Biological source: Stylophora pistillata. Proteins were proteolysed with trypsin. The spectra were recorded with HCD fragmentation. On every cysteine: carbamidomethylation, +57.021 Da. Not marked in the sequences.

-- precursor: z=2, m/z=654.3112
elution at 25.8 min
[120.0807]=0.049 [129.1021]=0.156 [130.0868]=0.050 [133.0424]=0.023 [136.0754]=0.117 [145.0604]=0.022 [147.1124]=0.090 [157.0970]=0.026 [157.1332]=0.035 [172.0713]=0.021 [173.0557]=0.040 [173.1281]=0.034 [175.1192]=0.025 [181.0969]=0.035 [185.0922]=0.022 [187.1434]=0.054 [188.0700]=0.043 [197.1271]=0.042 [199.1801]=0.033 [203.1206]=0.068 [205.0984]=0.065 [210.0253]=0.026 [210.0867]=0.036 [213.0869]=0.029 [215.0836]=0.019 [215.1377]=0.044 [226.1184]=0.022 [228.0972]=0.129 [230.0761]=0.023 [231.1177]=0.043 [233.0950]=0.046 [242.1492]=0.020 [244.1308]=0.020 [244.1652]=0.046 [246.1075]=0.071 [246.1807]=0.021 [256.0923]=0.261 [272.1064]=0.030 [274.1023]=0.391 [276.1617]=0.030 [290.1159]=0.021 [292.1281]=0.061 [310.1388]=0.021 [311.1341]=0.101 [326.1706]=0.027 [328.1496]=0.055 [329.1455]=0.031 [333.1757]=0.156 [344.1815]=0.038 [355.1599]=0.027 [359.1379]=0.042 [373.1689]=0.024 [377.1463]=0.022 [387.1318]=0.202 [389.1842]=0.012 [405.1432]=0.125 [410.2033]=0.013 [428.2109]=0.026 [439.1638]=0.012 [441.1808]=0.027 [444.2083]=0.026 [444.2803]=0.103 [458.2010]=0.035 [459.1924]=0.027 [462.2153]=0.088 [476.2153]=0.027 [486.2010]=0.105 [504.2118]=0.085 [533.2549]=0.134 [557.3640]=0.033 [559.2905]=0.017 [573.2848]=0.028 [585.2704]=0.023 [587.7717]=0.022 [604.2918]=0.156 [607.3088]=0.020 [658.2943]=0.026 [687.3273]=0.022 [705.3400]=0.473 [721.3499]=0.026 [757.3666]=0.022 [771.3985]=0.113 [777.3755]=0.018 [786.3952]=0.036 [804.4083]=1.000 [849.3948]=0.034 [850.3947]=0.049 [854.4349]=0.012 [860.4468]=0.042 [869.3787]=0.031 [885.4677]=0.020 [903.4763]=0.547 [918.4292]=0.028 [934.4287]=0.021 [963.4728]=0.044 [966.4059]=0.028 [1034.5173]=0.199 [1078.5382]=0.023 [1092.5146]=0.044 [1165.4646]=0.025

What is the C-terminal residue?
Lysine (K)

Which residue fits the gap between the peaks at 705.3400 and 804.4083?
The peaks are 99.0683 apart, matching valine (V) with residue mass 99.0684.

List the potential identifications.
{"DGTMVVTAAEGEK": 0.99}

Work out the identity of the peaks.
y8 (804.41) | y9 (903.48) | y7 (705.34) | b3 (274.10) | b3-H2O (256.09) | b4-H2O (387.13) | y10 (1034.52) | y1-H2O (129.10) | y6 (604.29) | y3 (333.18) | y5 (533.25) | b4 (405.14) | b5-H2O (486.20) | y1 (147.11) | y4 (462.22) | b5 (504.21) | a3 (246.11) | internal-MV-CO (203.12) | internal-TM-CO (205.10) | y1-NH3 (130.09) | internal-TM (233.10) | internal-MV (231.12) | b2 (173.06) | y8-H2O (786.40) | internal-AAEG (329.15) | internal-GTM-H2O (272.11) | a5 (476.22) | y4-H2O (444.21) | internal-TAAE (373.17) | b6-H2O (585.27) | y7-H2O (687.33) | a4 (377.15) | internal-TAA-H2O (226.12) | a2 (145.06) | internal-GTM (290.12) | internal-TAA (244.13) | y9-H2O (885.47) | internal-TM-H2O (215.08) | internal-GTMV (389.18)

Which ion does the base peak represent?
m/z 804.4083 represents y8, namely the last 8 residues (VTAAEGEK), charge 1+.

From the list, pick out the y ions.
y1, y3, y4, y5, y6, y7, y8, y9 and y10.